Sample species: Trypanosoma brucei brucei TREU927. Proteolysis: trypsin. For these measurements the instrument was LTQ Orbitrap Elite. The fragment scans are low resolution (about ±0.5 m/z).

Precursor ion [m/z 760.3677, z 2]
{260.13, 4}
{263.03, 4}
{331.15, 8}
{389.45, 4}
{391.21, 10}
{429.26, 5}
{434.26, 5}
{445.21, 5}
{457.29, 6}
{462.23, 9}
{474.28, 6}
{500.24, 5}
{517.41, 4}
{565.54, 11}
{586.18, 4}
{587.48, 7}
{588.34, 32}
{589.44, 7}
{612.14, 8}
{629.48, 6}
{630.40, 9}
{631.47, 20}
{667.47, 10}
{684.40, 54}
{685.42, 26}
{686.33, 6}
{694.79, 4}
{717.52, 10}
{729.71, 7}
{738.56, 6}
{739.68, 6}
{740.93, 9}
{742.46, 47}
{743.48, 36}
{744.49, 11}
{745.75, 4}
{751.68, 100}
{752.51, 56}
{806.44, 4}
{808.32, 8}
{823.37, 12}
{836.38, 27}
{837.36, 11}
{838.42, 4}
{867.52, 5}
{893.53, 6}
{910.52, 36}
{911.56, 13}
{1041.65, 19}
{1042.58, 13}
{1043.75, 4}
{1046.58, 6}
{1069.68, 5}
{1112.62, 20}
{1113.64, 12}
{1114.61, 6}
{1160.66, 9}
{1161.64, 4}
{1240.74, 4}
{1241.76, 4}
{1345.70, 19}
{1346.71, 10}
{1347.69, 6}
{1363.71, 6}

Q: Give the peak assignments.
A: 263.03: b2 | 391.21: b3 | 434.26: a4 | 445.21: b4-NH3 | 457.29: y4-NH3 | 462.23: b4 | 474.28: y4 | 565.54: y10(2+) | 587.48: y5 | 629.48: y11(2+) | 667.47: y6-NH3 | 684.40: y6 | 685.42: y6 13C | 694.79: y12(2+) | 751.68: p-H2O(2+) | 808.32: a7 | 836.38: b7 | 837.36: b7 13C | 910.52: y8-NH3 | 911.56: y8-NH3 13C | 1041.65: y9-NH3 | 1042.58: y9-NH3 13C | 1046.58: b9 | 1112.62: y10-NH3 | 1113.64: y10-NH3 13C | 1160.66: b10 | 1161.64: b10 13C | 1240.74: y11-NH3 | 1345.70: b12 | 1346.71: b12 13C

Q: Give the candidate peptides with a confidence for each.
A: MMQAMSRPLNANR (99%)

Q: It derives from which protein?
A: Enoyl-CoA hydratase/isomerase domain-containing protein (Tb11.01.1910, Q383R4), residues 234 to 246.

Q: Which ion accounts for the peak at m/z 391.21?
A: The ion at m/z 391.21 is b3, corresponding to the first 3 residues (MMQ), charge 1+.